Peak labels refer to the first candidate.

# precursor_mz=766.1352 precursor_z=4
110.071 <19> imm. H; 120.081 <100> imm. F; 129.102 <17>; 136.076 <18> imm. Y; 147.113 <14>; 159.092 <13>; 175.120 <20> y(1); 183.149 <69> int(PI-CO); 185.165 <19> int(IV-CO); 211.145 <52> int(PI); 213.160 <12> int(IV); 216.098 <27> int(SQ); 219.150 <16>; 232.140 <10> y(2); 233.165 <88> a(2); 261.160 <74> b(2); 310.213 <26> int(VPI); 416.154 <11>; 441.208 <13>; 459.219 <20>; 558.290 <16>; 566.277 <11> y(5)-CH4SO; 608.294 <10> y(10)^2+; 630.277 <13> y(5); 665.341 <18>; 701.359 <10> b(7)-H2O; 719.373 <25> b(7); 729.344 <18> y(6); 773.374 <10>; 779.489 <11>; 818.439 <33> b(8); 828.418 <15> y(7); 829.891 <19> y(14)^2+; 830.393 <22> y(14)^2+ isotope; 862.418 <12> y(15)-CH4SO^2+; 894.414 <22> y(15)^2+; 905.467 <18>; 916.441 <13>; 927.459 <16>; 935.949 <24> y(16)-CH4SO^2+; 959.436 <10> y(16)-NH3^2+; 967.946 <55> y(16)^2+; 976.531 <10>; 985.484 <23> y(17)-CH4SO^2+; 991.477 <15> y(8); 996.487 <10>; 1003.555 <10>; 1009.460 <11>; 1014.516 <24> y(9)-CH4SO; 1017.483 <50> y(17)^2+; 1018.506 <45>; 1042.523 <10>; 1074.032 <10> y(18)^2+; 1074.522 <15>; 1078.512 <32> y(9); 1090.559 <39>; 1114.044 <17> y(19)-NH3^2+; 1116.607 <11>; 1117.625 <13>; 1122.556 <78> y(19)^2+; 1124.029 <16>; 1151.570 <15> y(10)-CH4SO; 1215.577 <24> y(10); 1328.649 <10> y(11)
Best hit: IFVGSSQVPIVFENTDLHSYVVM(+15.99)NHGR, 99%
PTMs: oxidation on M23
Molecular formula: C137H209N37O41S
Intensity explained: 74%
Protein: Nidogen-1 (NID1, P14543)
Protein positions: 442-468
Protein's organism: Homo sapiens
Order not shown by the fragments: I1-F2, V3-Q7, N14-D16, M23-H25

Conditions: The sample analysed here came from Homo sapiens. Conditions of this sample: material: integrin adhesion complexes from keratinocytes; time: 72 h culture; extract: DTBP-crosslinked integrin adhesion complex isolation, in-gel trypsin digestion. Peptides were produced with trypsin as the protease. The data come from Q Exactive HF.